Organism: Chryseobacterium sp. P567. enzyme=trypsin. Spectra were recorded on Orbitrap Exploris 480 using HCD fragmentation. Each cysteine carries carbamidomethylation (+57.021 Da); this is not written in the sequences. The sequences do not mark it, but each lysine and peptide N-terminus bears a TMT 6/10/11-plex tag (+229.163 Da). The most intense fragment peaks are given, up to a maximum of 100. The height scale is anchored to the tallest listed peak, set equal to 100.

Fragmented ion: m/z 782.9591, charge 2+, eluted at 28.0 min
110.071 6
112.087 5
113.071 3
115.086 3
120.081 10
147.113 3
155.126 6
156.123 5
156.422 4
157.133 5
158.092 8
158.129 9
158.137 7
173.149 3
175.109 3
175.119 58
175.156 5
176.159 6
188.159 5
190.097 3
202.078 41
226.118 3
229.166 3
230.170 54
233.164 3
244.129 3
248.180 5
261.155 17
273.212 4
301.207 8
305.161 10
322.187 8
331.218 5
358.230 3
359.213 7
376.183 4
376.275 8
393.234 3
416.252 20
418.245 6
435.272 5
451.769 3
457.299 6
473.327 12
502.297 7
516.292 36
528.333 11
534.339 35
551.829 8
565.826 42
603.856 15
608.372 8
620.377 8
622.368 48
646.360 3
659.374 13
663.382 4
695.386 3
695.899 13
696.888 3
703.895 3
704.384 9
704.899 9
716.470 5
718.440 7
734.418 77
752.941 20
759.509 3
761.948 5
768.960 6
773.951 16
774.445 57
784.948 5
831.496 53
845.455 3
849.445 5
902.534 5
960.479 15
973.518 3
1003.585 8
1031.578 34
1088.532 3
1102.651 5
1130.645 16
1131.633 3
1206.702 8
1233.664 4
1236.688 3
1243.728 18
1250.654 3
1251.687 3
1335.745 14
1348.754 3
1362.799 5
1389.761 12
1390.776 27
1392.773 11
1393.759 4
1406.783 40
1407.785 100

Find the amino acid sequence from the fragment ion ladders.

Precursor (2+) at m/z 782.9591: neutral mass 1563.904 Da.

With water plus a proton (19.018) as the starting point, the y ladder from the C-terminus reads:
y1 175.119: +156.101 = R
y2 322.187: +147.068 = F
y3 435.272: +113.085 = L/I
y4 534.339: +99.067 = V
y5 663.382: +129.043 = E
y6 734.418: +71.036 = A
y7 849.445: +115.027 = D
y8 1206.702: +357.257 = K(+229.16)
Spacing between the final y ion and MH+: 358.21 = E with the terminal +229.16

b series, reading in from the N-terminus, initial value a proton (1.007):
b1 359.213: +358.206 = E with the terminal +229.16
b2 716.470: +357.257 = K(+229.16)
b3 831.496: +115.026 = D
b4 902.534: +71.038 = A
b5 1031.578: +129.044 = E
b6 1130.645: +99.067 = V
b7 1243.728: +113.083 = L/I
The gap from the last b ion to the whole peptide (MH+, less water) is 303.17, which corresponds to perhaps F + R (order unknown)

The matching peptide is EKDAEVLFR; 1563.903 Da is its calculated mass. Telling L from I takes more than these masses.

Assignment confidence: confident, 99%
Assignments:
m/z 112.09: Imm-R-NH3
m/z 120.08: Imm-F
m/z 158.09: y1-NH3
m/z 175.12: y1
m/z 230.17: whole tag
m/z 305.16: y2-NH3
m/z 322.19: y2
m/z 331.22: a1
m/z 359.21: b1
m/z 418.25: y3-NH3
m/z 435.27: y3
m/z 451.77: b4++
m/z 516.29: b5++
m/z 534.34: y4
m/z 565.83: b6++
m/z 603.86: y8++
m/z 622.37: b7++
m/z 646.36: y5-NH3
m/z 663.38: y5
m/z 695.90: b8++
m/z 716.47: b2
m/z 734.42: y6
m/z 773.95: parent-H2O++
m/z 774.45: parent-NH3++
m/z 831.50: b3
m/z 849.45: y7
m/z 902.53: b4
m/z 1003.59: a5
m/z 1031.58: b5
m/z 1102.65: a6
m/z 1130.65: b6
m/z 1206.70: y8
m/z 1243.73: b7